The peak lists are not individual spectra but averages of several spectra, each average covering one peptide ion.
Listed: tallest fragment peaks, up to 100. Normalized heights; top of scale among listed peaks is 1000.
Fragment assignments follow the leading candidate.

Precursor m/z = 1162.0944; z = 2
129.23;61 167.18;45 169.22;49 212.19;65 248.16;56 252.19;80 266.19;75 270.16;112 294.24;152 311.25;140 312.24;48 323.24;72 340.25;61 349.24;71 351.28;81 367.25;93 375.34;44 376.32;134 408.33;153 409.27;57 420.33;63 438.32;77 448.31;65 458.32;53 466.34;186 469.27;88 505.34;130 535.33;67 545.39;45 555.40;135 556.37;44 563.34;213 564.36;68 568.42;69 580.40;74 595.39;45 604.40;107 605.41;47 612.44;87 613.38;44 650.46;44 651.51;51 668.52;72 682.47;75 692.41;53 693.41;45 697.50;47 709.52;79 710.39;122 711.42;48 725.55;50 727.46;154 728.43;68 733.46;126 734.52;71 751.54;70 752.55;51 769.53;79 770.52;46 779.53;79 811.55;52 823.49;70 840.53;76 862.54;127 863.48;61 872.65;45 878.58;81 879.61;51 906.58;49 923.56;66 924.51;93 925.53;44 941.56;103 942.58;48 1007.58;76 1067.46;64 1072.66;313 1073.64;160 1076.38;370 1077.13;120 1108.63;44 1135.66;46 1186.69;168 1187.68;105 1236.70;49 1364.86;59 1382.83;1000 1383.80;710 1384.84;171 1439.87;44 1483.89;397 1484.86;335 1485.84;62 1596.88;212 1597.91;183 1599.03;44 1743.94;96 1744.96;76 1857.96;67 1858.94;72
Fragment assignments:
y13 1382.83
y13 13C 1383.80
y14 1483.89
y20 2+ 1076.38
y14 13C 1484.86
y10 1072.66
b6-NH3 563.34
y15 1596.88
b5 466.34
y15 13C 1597.91
y11 1186.69
y10 13C 1073.64
b7 727.46
y4 376.32
y5 505.34
y8 862.54
y7 733.46
b7-NH3 710.39
b3 270.16
y6 604.40
y11 13C 1187.68
b9 941.56
y16 1743.94
b4 367.25
b9-NH3 924.51
b3-H2O 252.19
b7-H2O 709.52
a5 438.32
b8 840.53
y16 13C 1744.96
b6 580.40
y17 13C 1858.94
y7 13C 734.52
b4-H2O 349.24
b8-NH3 823.49
b6-NH3 13C 564.36
b7 13C 728.43
y17 1857.96
b9-H2O 923.56
b5-H2O 448.31
y1-H2O 129.23
y8 13C 863.48
y13-H2O 1364.86
y2 248.16
b9 13C 942.58
b7-NH3 13C 711.42
y6 13C 605.41
y16 2+ 872.65
b9-NH3 13C 925.53
Best candidate: DGPPVNFLTPVNPIEEVEGATK (high, 99%)
PTMs: none
Molecular formula: C104H163N25O35
Explained intensity: 68%
Backbone bonds with an ion: 16 of 21

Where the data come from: In terms of species, the sample is from Zea mays. Tandem mass spectra were obtained by HCD. The fragment scans are low resolution (about ±0.5 m/z).